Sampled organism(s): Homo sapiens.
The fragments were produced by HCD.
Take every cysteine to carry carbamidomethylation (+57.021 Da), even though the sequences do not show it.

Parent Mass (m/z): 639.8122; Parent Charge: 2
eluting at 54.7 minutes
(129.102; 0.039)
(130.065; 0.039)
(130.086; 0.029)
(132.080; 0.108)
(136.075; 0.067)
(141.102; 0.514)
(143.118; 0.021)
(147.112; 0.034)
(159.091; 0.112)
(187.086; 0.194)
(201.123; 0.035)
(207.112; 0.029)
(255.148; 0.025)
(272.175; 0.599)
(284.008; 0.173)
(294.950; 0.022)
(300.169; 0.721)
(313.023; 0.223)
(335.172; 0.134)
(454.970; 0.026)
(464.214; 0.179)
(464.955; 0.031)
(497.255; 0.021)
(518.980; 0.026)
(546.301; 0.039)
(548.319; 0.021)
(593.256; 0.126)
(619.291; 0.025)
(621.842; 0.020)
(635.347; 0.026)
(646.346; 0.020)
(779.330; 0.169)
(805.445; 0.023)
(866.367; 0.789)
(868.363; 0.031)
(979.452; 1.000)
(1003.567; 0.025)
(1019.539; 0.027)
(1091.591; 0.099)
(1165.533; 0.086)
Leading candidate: LWISWEEGMK (very strong, 99%)
Modifications: none
Mass error: -1.2 ppm
Bonds covered: 8 of 9
Protein: Cryptochrome-1 (CRY1, Q16526)
Species: Homo sapiens
Ion assignments: y1-H2O at 129.102; y1-NH3 at 130.086; y1 at 147.112; imm W at 159.091; IS internal at 201.123; a2 at 272.175; b2 at 300.169; y3 at 335.172; y4 at 464.214; y5 at 593.256; y6 at 779.330; y7 at 866.367; y8 at 979.452; y9 at 1165.533